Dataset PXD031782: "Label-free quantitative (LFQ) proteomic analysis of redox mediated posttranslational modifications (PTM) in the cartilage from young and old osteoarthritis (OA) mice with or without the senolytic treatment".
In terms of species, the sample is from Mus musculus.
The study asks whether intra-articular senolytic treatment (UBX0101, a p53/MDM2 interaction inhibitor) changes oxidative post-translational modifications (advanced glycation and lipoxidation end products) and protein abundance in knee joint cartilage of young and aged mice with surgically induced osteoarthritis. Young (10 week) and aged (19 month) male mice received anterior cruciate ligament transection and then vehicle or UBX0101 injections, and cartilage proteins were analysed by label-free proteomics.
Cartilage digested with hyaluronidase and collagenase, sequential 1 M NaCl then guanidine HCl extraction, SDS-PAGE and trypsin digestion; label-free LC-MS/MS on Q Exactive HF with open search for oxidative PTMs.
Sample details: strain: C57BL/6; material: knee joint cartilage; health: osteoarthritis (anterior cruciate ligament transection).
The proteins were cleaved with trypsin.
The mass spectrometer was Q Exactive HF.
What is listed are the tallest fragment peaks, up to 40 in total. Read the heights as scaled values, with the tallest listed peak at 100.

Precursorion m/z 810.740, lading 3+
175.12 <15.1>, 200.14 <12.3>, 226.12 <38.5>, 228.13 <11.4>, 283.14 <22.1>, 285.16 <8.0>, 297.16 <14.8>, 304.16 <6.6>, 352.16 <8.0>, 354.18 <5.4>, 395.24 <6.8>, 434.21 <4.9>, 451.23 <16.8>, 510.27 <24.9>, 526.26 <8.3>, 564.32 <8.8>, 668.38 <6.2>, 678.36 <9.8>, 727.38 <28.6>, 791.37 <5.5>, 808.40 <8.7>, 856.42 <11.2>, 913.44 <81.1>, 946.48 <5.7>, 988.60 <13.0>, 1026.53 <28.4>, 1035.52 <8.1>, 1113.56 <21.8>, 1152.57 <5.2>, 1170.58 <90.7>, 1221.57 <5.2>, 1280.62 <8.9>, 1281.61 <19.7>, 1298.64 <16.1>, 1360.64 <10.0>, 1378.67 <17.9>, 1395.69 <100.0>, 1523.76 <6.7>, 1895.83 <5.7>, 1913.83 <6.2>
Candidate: [+57.0215]-VAGPQPAQTGAPQGSLGEYLFER
Estimated probability: 0.70
Other candidates: nothing close
Measured neutral mass: 2429.198 Da
Ion assignments: y1 at 175.12; a2 at 200.14; y3^2+ at 226.12; b2 at 228.13; internal GPQ at 283.14; b3 at 285.16; internal QPA at 297.16; y2 at 304.16; internal AGPQ at 354.18; y3-NH3 at 434.21; y3 at 451.23; b5 at 510.27; internal PAQTGA at 526.26; y4 at 564.32; b7 at 678.36; y5 at 727.38; y6 at 856.42; y7 at 913.44; b10-H2O at 946.48; y8 at 1026.53; b11 at 1035.52; y9 at 1113.56; y10-H2O at 1152.57; y10 at 1170.58; y11-H2O at 1280.62; y11-NH3 at 1281.61; y11 at 1298.64; y12-NH3 at 1378.67; y12 at 1395.69; y14 at 1523.76